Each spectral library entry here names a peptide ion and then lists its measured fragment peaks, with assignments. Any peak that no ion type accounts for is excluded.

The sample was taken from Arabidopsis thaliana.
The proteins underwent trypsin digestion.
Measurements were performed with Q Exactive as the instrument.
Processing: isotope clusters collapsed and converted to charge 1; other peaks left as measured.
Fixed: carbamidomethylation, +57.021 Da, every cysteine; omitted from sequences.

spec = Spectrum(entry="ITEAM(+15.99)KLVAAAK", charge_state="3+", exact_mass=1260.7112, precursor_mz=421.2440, peaks=[(102.055, 12, "E immonium"), (129.103, 100, "y1-H2O"), (130.086, 39, "y1-NH3"), (147.113, 52, "y1"), (187.144, 36, "a2"), (197.128, 10, "b2-H2O"), (200.140, 9, "y2-H2O"), (215.140, 18, "b2"), (218.150, 25, "y2"), (230.151, 6, "y5^2"), (289.188, 8, "y3"), (302.136, 14, "int. TEA"), (360.225, 26, "y4"), (459.293, 20, "y5"), (572.374, 19, "y6"), (700.474, 17, "y7"), (783.513, 12, "y8-CH4SO"), (847.510, 14, "y8"), (854.546, 39, "y9-CH4SO"), (918.545, 46, "y9"), (1029.577, 21, "y10-H2O"), (1047.591, 9, "y10"), (1084.638, 77, "y11-CH4SO"), (1148.635, 62, "y11")])
Reliability: firm, 99%

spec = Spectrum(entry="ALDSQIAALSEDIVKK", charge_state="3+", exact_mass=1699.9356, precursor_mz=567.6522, peaks=[(129.102, 46, "y1-H2O"), (147.112, 9, "y1"), (157.134, 100, "a2"), (185.128, 28, "b2"), (275.207, 8, "y2"), (300.154, 7, "b3"), (313.116, 11, "int. DSQ-H2O"), (331.125, 27, "int. DSQ"), (515.248, 9, "b5"), (818.459, 38, "y7"), (931.539, 19, "y8"), (1002.582, 40, "y9"), (1073.616, 76, "y10")])
Reliability: firm, 99%